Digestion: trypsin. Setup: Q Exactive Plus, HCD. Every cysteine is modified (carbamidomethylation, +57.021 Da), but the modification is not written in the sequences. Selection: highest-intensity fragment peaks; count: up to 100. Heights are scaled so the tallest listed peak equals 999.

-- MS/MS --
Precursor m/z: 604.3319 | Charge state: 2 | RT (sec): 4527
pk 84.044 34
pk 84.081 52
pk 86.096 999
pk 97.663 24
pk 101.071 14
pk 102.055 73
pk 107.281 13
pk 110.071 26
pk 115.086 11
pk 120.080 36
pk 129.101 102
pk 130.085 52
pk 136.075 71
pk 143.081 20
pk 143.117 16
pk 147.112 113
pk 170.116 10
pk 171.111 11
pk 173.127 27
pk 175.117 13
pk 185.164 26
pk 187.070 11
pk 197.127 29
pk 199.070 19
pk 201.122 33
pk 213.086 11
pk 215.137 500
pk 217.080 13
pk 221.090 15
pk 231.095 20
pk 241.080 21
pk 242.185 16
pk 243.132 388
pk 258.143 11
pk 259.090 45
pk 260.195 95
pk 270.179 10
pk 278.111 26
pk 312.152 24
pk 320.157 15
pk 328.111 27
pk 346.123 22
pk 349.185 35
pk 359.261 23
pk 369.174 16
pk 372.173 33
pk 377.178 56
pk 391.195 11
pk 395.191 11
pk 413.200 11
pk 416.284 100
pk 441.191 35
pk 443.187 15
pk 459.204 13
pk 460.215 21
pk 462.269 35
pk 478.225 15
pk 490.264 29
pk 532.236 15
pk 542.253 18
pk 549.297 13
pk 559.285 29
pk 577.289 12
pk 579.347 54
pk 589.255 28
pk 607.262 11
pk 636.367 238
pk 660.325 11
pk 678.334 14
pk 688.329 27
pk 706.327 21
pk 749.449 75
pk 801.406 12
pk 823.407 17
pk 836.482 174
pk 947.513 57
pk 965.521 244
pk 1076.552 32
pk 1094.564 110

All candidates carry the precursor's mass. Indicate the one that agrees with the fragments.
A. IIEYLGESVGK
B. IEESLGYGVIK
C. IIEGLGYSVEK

Candidate B. Matched b and y ion counts: 2 for A, 13 for B and 2 for C.

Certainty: almost certain
Peak annotations: y1 +K at 147.112 | y2 +I at 260.195 | y3 +V at 359.261 | y4 +G at 416.284 | y5 +Y at 579.347 | y6 +G at 636.367 | y7 +L at 749.449 | y8 +S at 836.482 | y9 +E at 965.521 | y10 +E at 1094.564 | b2 +IE at 243.132 | b3 +E at 372.173 | b4 +S at 459.204 | y1-H2O at 129.101 | y1-NH3 at 130.085 | y2-H2O at 242.185 | y9-H2O at 947.513 | y10-H2O at 1076.552 | b4-H2O at 441.191 | a2 at 215.137 | internal LG-CO at 143.117 | internal LG at 171.111 | internal SL-CO at 173.127 | internal ES-H2O at 199.070 | internal SL at 201.122 | internal ES at 217.080 | internal GY at 221.090 | internal EE-CO at 231.095 | internal EE-H2O at 241.080 | internal SLG at 258.143 | internal EE at 259.090 | internal GVI at 270.179 | internal GYG at 278.111 | internal YGV at 320.157 | internal EES-H2O at 328.111 | internal EES at 346.123 | internal GYGV at 377.178 | internal LGYG at 391.195 | E-H2O immonium at 84.044 | K-NH3 immonium at 84.081 | L/I immonium at 86.096 | E immonium at 102.055 | Y immonium at 136.075